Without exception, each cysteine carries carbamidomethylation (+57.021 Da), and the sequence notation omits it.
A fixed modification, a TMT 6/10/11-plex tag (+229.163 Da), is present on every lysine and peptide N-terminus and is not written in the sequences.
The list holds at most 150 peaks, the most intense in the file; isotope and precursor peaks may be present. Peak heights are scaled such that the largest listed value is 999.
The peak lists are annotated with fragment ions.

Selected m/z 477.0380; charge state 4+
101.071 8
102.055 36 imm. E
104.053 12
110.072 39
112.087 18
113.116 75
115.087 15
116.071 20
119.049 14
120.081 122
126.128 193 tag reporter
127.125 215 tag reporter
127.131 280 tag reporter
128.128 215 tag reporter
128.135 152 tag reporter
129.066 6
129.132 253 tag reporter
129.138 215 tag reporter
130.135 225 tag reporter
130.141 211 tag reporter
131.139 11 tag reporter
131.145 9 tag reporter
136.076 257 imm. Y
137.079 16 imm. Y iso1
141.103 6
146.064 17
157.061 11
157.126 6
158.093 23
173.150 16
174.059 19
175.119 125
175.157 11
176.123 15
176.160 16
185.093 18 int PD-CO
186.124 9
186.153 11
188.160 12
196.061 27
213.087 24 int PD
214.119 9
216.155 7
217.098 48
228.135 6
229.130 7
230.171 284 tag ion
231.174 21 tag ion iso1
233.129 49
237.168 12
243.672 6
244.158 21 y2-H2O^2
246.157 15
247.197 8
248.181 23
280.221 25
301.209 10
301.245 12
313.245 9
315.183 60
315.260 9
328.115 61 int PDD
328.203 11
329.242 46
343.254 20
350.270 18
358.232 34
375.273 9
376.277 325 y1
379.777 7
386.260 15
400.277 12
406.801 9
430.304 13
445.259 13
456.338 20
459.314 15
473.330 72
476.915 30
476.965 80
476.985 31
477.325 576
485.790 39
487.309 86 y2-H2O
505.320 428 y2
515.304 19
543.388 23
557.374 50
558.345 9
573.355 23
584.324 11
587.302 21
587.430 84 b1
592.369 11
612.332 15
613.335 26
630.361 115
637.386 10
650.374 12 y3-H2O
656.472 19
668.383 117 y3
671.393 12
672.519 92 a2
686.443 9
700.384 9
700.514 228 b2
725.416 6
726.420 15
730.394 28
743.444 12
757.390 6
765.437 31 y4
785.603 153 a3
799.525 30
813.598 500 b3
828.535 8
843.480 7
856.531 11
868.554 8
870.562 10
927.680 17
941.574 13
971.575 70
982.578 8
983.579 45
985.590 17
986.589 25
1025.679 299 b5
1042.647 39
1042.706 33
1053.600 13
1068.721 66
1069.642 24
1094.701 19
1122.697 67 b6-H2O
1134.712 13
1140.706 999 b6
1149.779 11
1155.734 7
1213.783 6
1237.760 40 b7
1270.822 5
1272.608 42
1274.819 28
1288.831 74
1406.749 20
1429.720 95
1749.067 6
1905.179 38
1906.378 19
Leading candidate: KLLPDDPYEK (prob. 99%)
Monoisotopic mass: 1904.1228 Da
Share of listed intensity explained: 65%
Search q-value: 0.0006
Source protein: Glutathione S-transferase omega-1 (GSTO1, P78417)
Residues: 101-110
Taxon: Homo sapiens
Measured neutral mass: 1904.123 Da
Stretches of unproven order: P4-D5

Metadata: The sample was taken from Homo sapiens. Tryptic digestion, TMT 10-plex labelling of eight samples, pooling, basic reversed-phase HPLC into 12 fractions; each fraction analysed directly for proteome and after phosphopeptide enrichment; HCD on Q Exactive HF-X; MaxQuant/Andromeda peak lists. Conditions of this sample: strain: iPSC line with NKX2-1 GFP and SFTPC tdTomato reporters; material: iPSC-derived alveolar epithelial type 2 cells; genotype: doxycycline-inducible KRAS G12D in AAVS1; extract: whole proteome; tmt mix: doxycycline vs vehicle. Peptides were generated by digestion with trypsin. Data acquired on Q Exactive HF-X. Where isotope peaks gave a fragment's charge, it was converted to its singly charged m/z.